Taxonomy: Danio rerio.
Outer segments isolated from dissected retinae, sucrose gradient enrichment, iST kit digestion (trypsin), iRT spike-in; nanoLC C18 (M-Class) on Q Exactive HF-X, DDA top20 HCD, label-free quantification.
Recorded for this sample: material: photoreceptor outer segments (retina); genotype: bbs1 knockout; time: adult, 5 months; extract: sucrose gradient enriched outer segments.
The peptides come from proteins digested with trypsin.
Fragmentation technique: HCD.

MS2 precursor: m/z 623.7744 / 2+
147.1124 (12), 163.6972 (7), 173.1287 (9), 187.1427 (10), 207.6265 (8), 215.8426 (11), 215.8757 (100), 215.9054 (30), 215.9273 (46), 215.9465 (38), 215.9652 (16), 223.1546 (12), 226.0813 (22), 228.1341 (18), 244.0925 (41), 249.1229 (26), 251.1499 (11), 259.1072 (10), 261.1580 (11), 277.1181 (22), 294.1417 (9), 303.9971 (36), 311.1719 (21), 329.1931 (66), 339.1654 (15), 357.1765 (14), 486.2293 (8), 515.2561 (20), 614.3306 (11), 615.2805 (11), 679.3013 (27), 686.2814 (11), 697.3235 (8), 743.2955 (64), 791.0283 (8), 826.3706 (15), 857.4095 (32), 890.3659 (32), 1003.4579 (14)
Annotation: y1 = 147.1124, b2-H2O = 226.0813, b2 = 244.0925, b3-H2O = 339.1654, b3 = 357.1765, b4-H2O = 486.2293, y6-CH4SO = 679.3013, y5 = 686.2814, y6 = 743.2955, y7-CH4SO = 826.3706, y7 = 890.3659, y8 = 1003.4579
ID: ENLFGNYM(ox)DK [very high]
Modifications: oxidation on M8
Formula: C54H79N13O19S
Monoisotopic mass: 1245.5336 Da
Mass error: +0.5 ppm
Bond coverage: 5 of 9
Protein: Solute carrier family 12 member 5 isoform X1 (slc12a5a, A0AC58JWE2)
Residues: 379-388
Species: Danio rerio
Neutral mass: 1245.534 Da